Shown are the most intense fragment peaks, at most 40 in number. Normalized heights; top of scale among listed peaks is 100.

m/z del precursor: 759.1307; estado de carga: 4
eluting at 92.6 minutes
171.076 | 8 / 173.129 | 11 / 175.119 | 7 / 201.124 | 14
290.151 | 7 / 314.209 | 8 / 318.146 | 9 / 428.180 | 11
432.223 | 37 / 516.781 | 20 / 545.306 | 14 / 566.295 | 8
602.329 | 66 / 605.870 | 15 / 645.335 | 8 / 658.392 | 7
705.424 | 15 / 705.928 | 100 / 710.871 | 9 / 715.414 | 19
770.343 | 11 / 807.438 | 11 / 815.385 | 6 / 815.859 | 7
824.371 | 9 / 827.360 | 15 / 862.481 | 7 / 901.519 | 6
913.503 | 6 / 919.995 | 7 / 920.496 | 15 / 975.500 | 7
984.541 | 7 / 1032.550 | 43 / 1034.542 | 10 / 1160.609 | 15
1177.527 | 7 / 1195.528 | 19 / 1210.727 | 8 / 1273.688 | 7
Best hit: GPSGEP(+15.99)GTAGPP(+15.99)GTP(+15.99)GPQGILGAP(+15.99)GFLGLP(+15.99)GSR
Confidence: 35%
Neutral mass: 3032.494 Da
Matched peaks: {"175.12": "y1", "432.22": "y4", "545.31": "y5", "602.33": "y6", "715.41": "y7", "862.48": "y8", "1032.55": "y10", "516.78": "y10++", "1160.61": "y12", "1273.69": "y13", "920.00": "y19++", "428.18": "b5", "770.34": "b9", "827.36": "b10", "1195.53": "b14", "1177.53": "b14-H2O", "171.08": "int. P(+15.99)G", "318.15": "int. P(+15.99)GF", "566.30": "int. P(+15.99)GPQGI", "920.50": "y19++ 13C"}

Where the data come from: Source organism: Sus scrofa. Sample conditions: material: vocal fold; treatment: decellularized. The peptides result from digestion with trypsin. Spectra from Orbitrap Fusion.